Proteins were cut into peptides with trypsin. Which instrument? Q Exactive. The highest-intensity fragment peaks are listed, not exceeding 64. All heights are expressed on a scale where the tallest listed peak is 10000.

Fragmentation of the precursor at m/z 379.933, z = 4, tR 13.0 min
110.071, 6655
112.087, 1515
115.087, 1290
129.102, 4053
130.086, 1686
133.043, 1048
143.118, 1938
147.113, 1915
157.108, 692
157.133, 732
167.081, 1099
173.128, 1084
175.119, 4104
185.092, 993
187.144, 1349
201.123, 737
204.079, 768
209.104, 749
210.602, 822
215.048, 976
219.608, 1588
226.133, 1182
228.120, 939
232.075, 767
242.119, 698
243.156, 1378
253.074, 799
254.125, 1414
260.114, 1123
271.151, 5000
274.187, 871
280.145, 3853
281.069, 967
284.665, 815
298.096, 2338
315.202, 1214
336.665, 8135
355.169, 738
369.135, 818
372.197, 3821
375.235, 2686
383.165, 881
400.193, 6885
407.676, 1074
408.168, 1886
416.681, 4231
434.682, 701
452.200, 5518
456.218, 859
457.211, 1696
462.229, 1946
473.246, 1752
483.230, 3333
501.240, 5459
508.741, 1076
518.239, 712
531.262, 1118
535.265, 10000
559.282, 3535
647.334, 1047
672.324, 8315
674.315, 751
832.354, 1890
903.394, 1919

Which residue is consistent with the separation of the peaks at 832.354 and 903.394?
Gap: 71.040 | Match: alanine (A) | Residue mass: 71.037

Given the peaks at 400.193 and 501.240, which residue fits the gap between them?
Taking the difference yields 101.047, in agreement with threonine (T), residue mass 101.048.

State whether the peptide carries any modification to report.
Yes, this peptide has carbamidomethylation on C7 and carbamidomethylation on C9.

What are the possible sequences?
1. RNETIAC[Carbamidomethyl]HC[Carbamidomethyl]TVR [very high, 99%]

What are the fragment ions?
175.119	y_1
274.187	y_2
375.235	y_3
535.265	y_4
672.324	y_5
336.665	y_5 2+
832.354	y_6
416.681	y_6 2+
903.394	y_7
452.200	y_7 2+
508.741	y_8 2+
271.151	b_2
400.193	b_3
501.240	b_4
157.108	y_1-H2O
518.239	y_4-NH3
407.676	y_6-H2O 2+
408.168	y_6-NH3 2+
254.125	b_2-NH3
383.165	b_3-NH3
483.230	b_4-H2O
242.119	b_4-H2O 2+
243.156	a_2
372.197	a_3
473.246	a_4
173.128	int. TV-CO
201.123	int. TV
204.079	int. AC[Carbamidomethyl]-CO
232.075	int. AC[Carbamidomethyl]
298.096	int. C[Carbamidomethyl]H
369.135	int. AC[Carbamidomethyl]H
110.071	immonium H
112.087	immonium R-NH3
133.043	immonium C(cam)

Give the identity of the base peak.
m/z 535.265 is identified as y_4, representing the last 4 residues (CTVR), charge 1+.